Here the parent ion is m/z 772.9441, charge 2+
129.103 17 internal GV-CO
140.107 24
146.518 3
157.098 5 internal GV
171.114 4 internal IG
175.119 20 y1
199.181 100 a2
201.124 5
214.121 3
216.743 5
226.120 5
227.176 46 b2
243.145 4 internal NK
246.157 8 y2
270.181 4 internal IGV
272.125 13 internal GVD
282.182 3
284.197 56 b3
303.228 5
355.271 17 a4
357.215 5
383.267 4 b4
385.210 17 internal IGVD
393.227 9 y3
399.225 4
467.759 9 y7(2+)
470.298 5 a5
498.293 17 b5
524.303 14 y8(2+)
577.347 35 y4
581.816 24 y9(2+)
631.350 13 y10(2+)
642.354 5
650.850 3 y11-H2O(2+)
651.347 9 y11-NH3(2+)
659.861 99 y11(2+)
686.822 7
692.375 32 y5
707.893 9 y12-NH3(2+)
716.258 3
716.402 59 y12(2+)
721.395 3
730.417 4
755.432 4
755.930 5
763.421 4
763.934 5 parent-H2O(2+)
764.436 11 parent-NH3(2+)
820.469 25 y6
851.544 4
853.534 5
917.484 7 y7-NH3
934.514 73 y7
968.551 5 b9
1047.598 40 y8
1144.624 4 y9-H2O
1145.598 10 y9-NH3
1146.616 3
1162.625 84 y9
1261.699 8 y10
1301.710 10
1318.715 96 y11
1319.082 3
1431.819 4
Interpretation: IIGVDINKDK(+56.03)FAR (confidence 90%)
Modified residues: propionylation on K10; Molecular formula: C70H117N19O20; Calculated mass: 1543.8722 Da; Bond coverage: 12 of 12; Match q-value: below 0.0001; Protein match: Alcohol dehydrogenase class-3 (ADH5, P11766); Stretches of unproven order: none

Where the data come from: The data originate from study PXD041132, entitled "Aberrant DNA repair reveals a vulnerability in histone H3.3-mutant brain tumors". Origin (species): Homo sapiens. Recorded for this sample: strain: U2OS; material: cells (histone gel bands from total extract). Peptides were generated by digestion with trypsin. The fragmentation method was HCD, and the measurements were made on Q Exactive HF.